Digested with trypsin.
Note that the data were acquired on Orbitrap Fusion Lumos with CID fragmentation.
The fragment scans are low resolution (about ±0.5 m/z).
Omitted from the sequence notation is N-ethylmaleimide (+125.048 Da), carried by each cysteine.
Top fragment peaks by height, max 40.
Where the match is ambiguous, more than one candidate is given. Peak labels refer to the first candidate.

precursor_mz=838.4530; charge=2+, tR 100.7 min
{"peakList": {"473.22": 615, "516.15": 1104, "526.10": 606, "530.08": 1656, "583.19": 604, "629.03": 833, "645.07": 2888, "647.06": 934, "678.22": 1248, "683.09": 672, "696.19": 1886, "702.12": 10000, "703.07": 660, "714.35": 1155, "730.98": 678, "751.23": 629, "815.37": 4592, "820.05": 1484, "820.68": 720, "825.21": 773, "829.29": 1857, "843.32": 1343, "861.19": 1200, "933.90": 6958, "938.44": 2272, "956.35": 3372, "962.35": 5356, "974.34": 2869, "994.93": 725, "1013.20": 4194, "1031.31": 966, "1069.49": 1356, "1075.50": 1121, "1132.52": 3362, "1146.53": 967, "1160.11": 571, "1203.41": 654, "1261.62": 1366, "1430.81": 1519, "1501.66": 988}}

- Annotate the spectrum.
  473.22 y4, 530.08 y5 +G, 645.07 y6 +D, 702.12 y7 +G, 815.37 y8 +L, 962.35 y9 +F, 1075.50 y10 +L, 1132.52 y11 +G, 1261.62 y12 +E, 714.35 b7, 861.19 b8 +F, 974.34 b9 +L, 1031.31 b10 +G, 1146.53 b11 +D, 1203.41 b12 +G, 1430.81 b14 +QV, 1501.66 b15 +A, 526.10 b5-H2O, 583.19 b6-H2O, 696.19 b7-H2O, 843.32 b8-H2O, 956.35 b9-H2O, 516.15 a5, 829.29 prec-H2O 2+, 703.07 y7 M+1

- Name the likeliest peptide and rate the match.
  TLTVEGLFLGDGQVAR (99%)

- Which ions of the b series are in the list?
  b7, b8, b9, b10, b11, b12, b14 and b15.

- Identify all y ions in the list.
  y4, y5, y6, y7, y8, y9, y10, y11 and y12.

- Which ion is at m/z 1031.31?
  The peak at m/z 1031.31 is the ion b10, which here means the first 10 residues (TLTVEGLFLG), charge 1+.

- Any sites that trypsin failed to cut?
  Missed cleavages: none.